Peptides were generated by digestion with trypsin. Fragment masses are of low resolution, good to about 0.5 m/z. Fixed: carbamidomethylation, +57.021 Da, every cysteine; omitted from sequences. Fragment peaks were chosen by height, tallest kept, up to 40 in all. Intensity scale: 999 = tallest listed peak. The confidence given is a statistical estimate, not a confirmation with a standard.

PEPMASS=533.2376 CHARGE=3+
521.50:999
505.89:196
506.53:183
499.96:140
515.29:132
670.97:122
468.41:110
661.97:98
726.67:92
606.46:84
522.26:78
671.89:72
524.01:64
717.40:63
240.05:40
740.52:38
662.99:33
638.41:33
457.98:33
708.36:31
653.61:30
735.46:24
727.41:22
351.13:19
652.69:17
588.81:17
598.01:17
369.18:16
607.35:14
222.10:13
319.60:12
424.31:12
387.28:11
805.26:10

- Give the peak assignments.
  b(2)-18 = 240.05, y(7)(2+) = 468.41, b(8)-18(2+) = 515.29, y(9)(2+) = 606.46, y(5) = 638.41, b(10)(2+) or y(10)-18(2+) = 661.97, y(10)(2+) = 670.97, b(11)-18(2+) = 717.40, b(11)(2+) = 726.67

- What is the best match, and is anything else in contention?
  EKEFECHSM[Oxidation]KEK
Confidence in the match: almost certain, 99%

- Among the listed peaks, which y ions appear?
  y5, y7, y9 and y10.

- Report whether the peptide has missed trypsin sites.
  The missed-cleavage count is 2, with no cut after K2 and K10.